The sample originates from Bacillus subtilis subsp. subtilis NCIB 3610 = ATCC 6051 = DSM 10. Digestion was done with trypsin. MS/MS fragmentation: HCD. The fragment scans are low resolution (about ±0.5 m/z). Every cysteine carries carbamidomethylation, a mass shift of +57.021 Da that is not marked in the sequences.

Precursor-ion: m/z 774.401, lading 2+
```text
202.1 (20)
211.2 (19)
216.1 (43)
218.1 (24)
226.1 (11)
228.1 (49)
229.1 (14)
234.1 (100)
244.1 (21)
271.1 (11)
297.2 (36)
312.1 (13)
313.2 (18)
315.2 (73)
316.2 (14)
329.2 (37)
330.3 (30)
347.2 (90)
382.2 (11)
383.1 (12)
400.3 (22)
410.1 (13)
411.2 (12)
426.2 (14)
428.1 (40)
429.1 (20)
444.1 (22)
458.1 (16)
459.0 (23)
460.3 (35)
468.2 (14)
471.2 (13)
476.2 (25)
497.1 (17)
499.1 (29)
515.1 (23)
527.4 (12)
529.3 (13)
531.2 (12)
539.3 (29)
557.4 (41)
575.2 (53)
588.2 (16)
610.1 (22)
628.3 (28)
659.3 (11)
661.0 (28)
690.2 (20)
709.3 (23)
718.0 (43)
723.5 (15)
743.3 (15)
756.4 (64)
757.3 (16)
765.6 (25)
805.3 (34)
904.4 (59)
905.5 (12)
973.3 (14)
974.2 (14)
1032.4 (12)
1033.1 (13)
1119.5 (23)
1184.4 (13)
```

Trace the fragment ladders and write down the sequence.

Charge 2+ and m/z 774.401 put the neutral mass of the precursor at 1546.787 Da.

y ladder from the C-terminus, baseline water + proton = 19.018:
y2 234.1: +215.1 = a gap (could be K/Q + S, or N + T, in either order)
y3 347.2: +113.1 = L/I
y4 476.2: +129.0 = E
y5 575.2: +99.0 = V
y6 690.2: +115.0 = D
y7 805.3: +115.1 = D
y8 904.4: +99.1 = V
y9 1032.4: +128.0 = K/Q
y10 1119.5: +87.1 = S
Gap from the last y ion to MH+: 428.3 = an unassigned stretch

b series, read from the N-terminus, beginning at a proton (1.007):
b2 228.1: +227.1 = a gap (could be A + R, or K/Q + V, or L/I + N, in either order)
b3 315.2: +87.1 = S
b 743.3: +428.1 = an unassigned stretch
b 973.3: +230.0 = a gap (could be D + D, or E + T, or M + V, in either order)

From b 315.2, y 1119.5 and the neutral mass: 114.1 = N

That gives [227.1]SNS(K/Q)VDDVEL[215.1]; these steps do not settle the rest. I and L are not distinguished.

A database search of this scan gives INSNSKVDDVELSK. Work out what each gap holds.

The gap of 227.1 is IN, calculated 227.127.
The gap of 215.1 is SK, calculated 215.127.
Total: 1546.784 Da calculated, 1546.787 Da from the precursor.

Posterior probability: 0.99
Peak annotations:
234.1 → y2
347.2 → y3
315.2 → b3
904.4 → y8
575.2 → y5
228.1 → b2
216.1 → y2-H2O
718.0 → y13++
329.2 → y3-H2O
297.2 → b3-H2O
805.3 → y7
499.1 → b5-NH3
661.0 → y12++
476.2 → y4
765.6 → precursor-H2O++
1119.5 → y10
690.2 → y6
743.3 → b7
973.3 → b9
1184.4 → b11-NH3
905.5 → y8 iso1
1032.4 → y9